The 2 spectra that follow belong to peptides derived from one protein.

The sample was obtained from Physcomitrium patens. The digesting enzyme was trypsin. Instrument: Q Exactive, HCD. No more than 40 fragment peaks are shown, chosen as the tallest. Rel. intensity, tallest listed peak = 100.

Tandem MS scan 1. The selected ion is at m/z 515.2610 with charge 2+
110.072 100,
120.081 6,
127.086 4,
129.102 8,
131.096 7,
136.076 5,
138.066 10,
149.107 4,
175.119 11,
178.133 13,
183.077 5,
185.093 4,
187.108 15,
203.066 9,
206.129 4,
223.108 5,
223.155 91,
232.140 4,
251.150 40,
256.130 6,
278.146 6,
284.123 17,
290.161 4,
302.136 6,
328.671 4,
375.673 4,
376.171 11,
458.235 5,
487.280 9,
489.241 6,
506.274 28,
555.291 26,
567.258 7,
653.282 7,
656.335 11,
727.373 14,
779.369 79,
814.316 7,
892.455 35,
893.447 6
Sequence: HIGSEPSFR [0.98]
Marked peaks: [(175.119, "y1"), (506.274, "y4"), (779.369, "y7"), (892.455, "y8"), (251.150, "b2"), (489.241, "y4-17"), (290.161, "b3-18"), (223.155, "a2"), (185.093, "int(PS)"), (110.072, "imm H"), (120.081, "imm F")]

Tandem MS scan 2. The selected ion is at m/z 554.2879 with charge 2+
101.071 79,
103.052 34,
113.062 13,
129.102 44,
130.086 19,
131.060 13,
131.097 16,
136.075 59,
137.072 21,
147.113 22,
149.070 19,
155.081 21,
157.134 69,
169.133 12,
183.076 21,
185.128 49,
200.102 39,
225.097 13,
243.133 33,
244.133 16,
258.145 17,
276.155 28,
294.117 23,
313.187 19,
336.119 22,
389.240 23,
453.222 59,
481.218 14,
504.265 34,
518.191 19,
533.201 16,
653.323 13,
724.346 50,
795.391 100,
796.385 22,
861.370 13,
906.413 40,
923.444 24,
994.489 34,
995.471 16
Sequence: IAQAGYDIEK [0.99]
Marked peaks: [(147.113, "y1"), (276.155, "y2"), (389.240, "y3"), (504.265, "y4"), (724.346, "y6"), (795.391, "y7"), (923.444, "y8"), (994.489, "y9"), (185.128, "b2"), (313.187, "b3"), (129.102, "y1-18"), (130.086, "y1-17"), (258.145, "y2-18"), (906.413, "y8-17"), (453.222, "y8-18^2"), (157.134, "a2"), (200.102, "int(AQ)"), (243.133, "int(IE)"), (336.119, "int(GYD)"), (101.071, "imm Q"), (136.075, "imm Y")]

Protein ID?
Uncharacterized protein (LOC112285932, A0A2K1K6D3).

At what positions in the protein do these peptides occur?
HIGSEPSFR (698-706), IAQAGYDIEK (1385-1394).

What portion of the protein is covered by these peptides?
19 of 1420 residues, which is 1%.